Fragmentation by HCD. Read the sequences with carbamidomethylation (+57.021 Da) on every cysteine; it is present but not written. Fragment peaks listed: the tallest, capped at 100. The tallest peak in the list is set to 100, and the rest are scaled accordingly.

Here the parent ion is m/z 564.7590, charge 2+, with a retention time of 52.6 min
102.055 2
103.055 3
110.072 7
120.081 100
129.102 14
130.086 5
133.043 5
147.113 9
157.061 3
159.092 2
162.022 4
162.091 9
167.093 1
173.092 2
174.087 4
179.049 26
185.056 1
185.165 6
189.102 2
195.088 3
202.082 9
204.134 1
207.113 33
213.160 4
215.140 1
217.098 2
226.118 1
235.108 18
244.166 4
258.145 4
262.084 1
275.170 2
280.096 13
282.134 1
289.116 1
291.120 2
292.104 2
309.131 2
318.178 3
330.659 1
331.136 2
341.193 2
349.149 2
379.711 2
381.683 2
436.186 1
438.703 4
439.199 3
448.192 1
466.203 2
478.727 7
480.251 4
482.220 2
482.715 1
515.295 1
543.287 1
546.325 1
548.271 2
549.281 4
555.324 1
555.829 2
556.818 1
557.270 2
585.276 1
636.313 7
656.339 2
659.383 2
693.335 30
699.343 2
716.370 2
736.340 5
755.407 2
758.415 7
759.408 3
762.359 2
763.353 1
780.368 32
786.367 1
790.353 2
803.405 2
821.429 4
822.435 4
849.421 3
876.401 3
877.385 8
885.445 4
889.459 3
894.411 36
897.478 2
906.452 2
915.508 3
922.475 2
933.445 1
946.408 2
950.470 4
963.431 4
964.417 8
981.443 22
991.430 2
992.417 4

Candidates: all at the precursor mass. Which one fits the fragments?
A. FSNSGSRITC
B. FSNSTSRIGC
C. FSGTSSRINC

A. Looking at matched b and y ions, we get 14 for A, 9 for B and 6 for C.

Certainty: almost certain
Identified fragments:
m/z 179.049: y1
m/z 280.096: y2
m/z 549.281: y4
m/z 636.313: y5
m/z 693.335: y6
m/z 780.368: y7
m/z 894.411: y8
m/z 981.443: y9
m/z 235.108: b2
m/z 349.149: b3
m/z 436.186: b4
m/z 736.340: b7
m/z 849.421: b8
m/z 950.470: b9
m/z 262.084: y2-H2O
m/z 762.359: y7-H2O
m/z 381.683: y7-H2O++
m/z 876.401: y8-H2O
m/z 877.385: y8-NH3
m/z 438.703: y8-H2O++
m/z 439.199: y8-NH3++
m/z 963.431: y9-H2O
m/z 964.417: y9-NH3
m/z 482.220: y9-H2O++
m/z 482.715: y9-NH3++
m/z 217.098: b2-H2O
m/z 933.445: b9-NH3
m/z 207.113: a2
m/z 821.429: a8
m/z 922.475: a9
m/z 174.087: internal SN-CO
m/z 202.082: internal SN
m/z 215.140: internal IT
m/z 289.116: internal SNS
m/z 120.081: immonium F
m/z 133.043: immonium C(cam)